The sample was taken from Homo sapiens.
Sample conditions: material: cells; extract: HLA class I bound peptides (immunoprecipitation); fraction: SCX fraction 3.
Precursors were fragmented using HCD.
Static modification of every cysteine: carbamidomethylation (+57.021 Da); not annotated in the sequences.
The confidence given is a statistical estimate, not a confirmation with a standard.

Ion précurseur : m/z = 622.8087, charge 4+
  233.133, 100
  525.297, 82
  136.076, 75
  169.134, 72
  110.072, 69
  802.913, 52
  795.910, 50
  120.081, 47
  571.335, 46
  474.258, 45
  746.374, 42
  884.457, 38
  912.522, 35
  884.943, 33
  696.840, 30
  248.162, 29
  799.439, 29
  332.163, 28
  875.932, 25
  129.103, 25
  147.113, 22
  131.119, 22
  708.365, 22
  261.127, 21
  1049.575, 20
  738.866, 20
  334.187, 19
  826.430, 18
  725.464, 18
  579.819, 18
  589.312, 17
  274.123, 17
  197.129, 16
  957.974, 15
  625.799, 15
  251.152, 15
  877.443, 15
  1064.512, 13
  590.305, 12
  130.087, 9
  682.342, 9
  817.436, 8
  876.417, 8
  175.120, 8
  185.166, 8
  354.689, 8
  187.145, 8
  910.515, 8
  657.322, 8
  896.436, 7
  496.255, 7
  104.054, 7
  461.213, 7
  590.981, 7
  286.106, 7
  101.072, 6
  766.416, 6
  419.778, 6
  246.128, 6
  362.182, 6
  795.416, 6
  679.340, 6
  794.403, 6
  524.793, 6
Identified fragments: 104.054 Imm-M; 110.072 Imm-H; 120.081 Imm-F; 129.103 y1-H2O; 130.087 y1-NH3; 136.076 Imm-Y; 147.113 y1; 197.129 b2-CH4SO; 233.133 a2; 248.162 y2; 261.127 b2; 332.163 b3; 354.689 y6(2+); 461.213 internal PHPE; 474.258 y4; 696.840 y13(2+); 708.365 y6; 746.374 y14(2+); 794.403 y15-NH3(2+); 802.913 y15(2+); 875.932 y16-NH3(2+); 884.457 y16(2+); 896.436 y8; 957.974 y17(2+); 1064.512 y10
Rank 1: M[+15.9949]IAGANFYIVGRDPAGMPHPETK
Assignment confidence: very strong
PTMs: oxidation on M1; Chemical formula: C110H170N30O32S2; Precursor mass error: +0.7 ppm; Source protein: Bifunctional 3'-phosphoadenosine 5'-phosphosulfate synthase 2 (PAPSS2, O95340); Precursor neutral mass: 2487.206 Da